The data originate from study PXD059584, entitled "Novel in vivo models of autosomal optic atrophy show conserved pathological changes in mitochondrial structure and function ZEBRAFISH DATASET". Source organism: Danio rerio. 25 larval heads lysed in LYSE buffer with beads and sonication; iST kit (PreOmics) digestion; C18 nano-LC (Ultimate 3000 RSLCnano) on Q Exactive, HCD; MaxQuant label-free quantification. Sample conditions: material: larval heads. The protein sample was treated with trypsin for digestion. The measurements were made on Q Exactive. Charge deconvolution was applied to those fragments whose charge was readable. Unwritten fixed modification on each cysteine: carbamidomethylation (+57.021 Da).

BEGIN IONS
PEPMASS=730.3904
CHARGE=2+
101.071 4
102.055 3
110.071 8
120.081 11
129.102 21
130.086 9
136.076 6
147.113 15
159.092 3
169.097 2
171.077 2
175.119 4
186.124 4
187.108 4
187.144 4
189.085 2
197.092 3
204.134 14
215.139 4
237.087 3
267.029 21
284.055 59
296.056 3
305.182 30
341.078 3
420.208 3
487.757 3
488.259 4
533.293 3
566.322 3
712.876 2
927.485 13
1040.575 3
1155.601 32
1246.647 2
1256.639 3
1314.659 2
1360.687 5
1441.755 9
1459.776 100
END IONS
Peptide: VNDTIRIDLDTGK (confident)
Theoretical neutral mass: 1458.7678 Da | Precursor mass error: -1.1 ppm | Matched intensity: 62% | Precursor neutral mass: 1458.766 Da
Assigned peaks: [(129.102, "y1-H2O"), (130.086, "y1-NH3"), (147.113, "y1"), (186.124, "a2"), (187.108, "y2-NH3"), (197.092, "b2-NH3"), (204.134, "y2"), (305.182, "y3"), (420.208, "y4"), (533.293, "y5"), (566.322, "y10^2+"), (927.485, "b8"), (1040.575, "b9"), (1155.601, "b10"), (1246.647, "y11"), (1256.639, "b11"), (1360.687, "y12"), (1459.776, "precursor")]